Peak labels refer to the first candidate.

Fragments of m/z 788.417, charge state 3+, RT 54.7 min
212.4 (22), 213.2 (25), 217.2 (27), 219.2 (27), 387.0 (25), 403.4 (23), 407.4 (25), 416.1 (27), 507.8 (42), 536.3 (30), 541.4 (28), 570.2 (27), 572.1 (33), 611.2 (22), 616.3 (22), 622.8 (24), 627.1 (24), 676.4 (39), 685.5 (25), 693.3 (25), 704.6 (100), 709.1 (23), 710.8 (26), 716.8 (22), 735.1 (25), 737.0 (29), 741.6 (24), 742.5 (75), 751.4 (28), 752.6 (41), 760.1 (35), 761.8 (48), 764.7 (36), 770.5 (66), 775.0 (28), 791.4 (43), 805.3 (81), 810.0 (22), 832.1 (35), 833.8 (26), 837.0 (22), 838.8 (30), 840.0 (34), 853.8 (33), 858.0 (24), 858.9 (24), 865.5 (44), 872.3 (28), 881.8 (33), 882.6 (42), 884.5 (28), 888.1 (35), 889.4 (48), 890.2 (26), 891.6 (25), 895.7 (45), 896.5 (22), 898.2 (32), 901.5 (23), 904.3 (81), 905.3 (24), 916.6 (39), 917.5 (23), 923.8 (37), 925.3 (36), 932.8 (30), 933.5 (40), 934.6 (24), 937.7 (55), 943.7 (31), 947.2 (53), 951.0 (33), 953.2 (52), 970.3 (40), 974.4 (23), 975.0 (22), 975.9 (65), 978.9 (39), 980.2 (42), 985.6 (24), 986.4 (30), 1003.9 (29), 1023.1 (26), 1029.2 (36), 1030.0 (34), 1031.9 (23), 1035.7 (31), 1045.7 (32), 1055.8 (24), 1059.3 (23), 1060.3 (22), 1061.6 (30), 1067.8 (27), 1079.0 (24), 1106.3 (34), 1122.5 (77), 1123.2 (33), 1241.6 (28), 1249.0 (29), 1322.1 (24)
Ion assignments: y6 at 704.6, y7 +T at 805.3, y7++ at 403.4, y10 +FAV at 1122.5, y11++ +V at 611.2, y16++ at 840.0, b7 at 685.5, b8 +G at 742.5, b11++ +LSE at 536.3, b12++ +A at 572.1, b13 +V at 1241.6, y18++ or y8 at 904.3
Candidate: LLC[Carbamidomethyl]GLGAGLSEAVFAVTPMETVK
Estimated confidence: 0.90
Modifications: carbamidomethylation on C3
Formula: C105H175N25O32S2
Theoretical neutral mass: 2362.2276 Da
Intensity explained: 18%
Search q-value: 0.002
Protein match: Putative tricarboxylate transport protein, mitochondrial (K11H3.3, P34519)
Location: 125-147
Species: Caenorhabditis elegans
Precursor neutral mass: 2362.229 Da

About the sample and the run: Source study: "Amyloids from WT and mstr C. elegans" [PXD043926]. The sample is from Caenorhabditis elegans. The sample: strain: N2; genotype: wild type; material: whole worms; time: young adult; extract: amyloid enrichment (water-recovered, NaCl-precipitated insoluble fraction). The enzyme used for digestion was trypsin. Measured on Orbitrap Fusion Lumos (HCD). Fragment masses are of low resolution, good to about 0.5 m/z.